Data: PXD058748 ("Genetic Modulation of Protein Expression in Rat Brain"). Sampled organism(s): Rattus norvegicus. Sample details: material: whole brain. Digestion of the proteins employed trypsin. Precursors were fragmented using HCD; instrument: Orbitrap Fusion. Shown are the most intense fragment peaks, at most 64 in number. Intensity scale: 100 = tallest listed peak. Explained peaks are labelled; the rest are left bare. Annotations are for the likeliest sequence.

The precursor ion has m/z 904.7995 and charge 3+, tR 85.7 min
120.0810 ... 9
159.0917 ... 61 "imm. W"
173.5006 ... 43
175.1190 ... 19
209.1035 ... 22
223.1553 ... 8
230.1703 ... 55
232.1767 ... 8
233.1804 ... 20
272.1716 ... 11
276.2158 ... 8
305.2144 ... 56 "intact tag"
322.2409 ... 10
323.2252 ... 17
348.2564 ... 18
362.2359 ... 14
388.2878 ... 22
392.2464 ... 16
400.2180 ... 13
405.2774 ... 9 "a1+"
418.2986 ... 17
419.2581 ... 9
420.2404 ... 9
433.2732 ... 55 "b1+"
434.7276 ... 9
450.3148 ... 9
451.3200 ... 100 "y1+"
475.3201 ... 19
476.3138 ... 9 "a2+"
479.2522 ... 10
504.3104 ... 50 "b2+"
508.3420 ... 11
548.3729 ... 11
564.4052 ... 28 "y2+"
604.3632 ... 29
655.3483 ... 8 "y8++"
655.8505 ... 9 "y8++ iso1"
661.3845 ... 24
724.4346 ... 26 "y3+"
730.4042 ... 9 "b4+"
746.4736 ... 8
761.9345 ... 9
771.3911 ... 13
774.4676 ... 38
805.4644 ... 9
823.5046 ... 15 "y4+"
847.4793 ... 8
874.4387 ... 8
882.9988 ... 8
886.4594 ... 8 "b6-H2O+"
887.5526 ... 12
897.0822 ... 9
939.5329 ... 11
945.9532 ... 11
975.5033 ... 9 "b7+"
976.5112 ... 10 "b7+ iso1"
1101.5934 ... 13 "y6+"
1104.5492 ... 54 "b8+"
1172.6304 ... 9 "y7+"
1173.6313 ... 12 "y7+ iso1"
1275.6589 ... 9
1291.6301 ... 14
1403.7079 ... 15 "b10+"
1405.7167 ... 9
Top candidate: (tmtpro)-QAPESSAEWLHAYDVC(cam)LK(tmtpro)
Assignment confidence: secure, 99%
Competing matches: none
Formula: C109[13C]14H188N26[15N]4O36S; Theoretical neutral mass: 2711.3874 Da; Share of listed intensity explained: 47%; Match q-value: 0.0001; Measured neutral mass: 2711.377 Da